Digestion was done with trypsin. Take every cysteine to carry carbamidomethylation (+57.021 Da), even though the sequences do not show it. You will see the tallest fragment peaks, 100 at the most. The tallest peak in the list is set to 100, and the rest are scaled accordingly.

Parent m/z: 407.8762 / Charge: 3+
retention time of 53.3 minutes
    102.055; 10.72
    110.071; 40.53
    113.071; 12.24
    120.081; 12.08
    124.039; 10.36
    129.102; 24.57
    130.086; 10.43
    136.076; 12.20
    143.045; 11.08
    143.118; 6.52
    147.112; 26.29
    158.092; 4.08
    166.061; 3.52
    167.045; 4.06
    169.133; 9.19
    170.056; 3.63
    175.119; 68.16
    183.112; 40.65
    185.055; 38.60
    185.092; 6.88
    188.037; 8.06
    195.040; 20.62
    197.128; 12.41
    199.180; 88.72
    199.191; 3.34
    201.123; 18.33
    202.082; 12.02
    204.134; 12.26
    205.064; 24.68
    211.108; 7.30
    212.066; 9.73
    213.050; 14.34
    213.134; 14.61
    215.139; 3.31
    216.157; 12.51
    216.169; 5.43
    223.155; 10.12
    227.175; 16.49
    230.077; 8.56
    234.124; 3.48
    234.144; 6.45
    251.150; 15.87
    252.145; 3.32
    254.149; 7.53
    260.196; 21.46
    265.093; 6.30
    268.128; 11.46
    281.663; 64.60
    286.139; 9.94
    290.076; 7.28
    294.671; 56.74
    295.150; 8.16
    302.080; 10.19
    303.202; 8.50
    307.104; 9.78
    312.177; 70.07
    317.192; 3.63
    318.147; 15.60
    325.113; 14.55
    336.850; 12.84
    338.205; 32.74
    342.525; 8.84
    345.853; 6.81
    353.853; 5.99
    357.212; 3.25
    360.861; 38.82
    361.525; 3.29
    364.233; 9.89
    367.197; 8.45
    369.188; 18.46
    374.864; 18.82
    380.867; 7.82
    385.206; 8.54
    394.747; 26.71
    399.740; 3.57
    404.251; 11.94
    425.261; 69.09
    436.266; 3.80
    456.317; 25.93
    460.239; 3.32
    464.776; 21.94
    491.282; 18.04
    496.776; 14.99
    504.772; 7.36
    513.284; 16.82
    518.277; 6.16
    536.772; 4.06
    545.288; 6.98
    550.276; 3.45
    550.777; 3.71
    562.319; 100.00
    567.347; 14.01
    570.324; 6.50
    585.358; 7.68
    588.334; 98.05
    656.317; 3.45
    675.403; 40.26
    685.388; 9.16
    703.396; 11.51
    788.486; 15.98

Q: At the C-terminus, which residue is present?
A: Arginine [R].

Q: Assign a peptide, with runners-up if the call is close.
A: DNGM(+15.99)LLHIHR
Estimated probability: 0.99

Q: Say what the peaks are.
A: 110.071 -> imm. H | 158.092 -> y1-NH3 | 175.119 -> y1 | 202.082 -> a2 | 212.066 -> b2-H2O | 213.050 -> b2-NH3 | 213.134 -> y3++ | 230.077 -> b2 | 281.663 -> y4++ | 295.150 -> y2-NH3 | 312.177 -> y2 | 318.147 -> int. GM(+15.99)L | 338.205 -> y5++ | 364.233 -> int. LLH | 394.747 -> y6++ | 425.261 -> y3 | 464.776 -> y8-CH4SO++ | 496.776 -> y8++ | 545.288 -> y4-NH3 | 562.319 -> y4 | 675.403 -> y5 | 788.486 -> y6

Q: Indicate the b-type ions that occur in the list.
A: b2.

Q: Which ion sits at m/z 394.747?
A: The peak at m/z 394.747 comes from y6++, that is, the last 6 residues (LLHIHR), charge 2+.